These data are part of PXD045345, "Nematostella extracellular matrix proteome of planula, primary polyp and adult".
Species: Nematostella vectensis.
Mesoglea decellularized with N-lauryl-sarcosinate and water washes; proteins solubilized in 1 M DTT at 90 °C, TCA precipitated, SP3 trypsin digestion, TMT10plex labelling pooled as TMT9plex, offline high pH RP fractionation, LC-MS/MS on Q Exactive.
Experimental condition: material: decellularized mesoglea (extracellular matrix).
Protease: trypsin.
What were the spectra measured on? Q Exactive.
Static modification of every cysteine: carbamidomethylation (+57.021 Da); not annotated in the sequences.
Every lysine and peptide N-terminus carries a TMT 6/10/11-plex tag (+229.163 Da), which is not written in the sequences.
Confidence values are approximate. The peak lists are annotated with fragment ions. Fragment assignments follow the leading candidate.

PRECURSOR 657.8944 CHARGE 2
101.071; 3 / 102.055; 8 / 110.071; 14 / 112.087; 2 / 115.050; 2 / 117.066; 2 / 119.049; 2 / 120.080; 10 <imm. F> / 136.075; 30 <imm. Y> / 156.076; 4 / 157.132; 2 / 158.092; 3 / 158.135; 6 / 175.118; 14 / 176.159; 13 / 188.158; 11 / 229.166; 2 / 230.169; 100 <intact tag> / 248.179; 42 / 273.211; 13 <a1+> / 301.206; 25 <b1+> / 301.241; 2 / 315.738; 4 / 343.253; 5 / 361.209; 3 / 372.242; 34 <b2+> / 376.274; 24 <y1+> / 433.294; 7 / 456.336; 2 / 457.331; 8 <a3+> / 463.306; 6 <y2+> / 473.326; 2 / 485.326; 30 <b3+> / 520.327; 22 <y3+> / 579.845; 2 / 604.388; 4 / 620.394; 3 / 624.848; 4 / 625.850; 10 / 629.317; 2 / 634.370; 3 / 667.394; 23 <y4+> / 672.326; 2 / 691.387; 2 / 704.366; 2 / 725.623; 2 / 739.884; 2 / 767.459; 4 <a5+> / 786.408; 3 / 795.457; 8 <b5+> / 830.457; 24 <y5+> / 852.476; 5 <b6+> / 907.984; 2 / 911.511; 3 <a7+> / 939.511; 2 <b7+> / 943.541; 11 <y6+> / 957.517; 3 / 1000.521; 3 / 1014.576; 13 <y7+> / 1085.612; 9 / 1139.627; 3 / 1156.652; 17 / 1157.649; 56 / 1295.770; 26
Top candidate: AALYFGSK 99%
Molecular formula: C57[13C]8H101N11[15N]2O15 | Matched intensity: 56% | Protein match: WD repeat-containing protein 11 (NEMVEDRAFT_v1g170678, A7SHF1) | Measured neutral mass: 1313.774 Da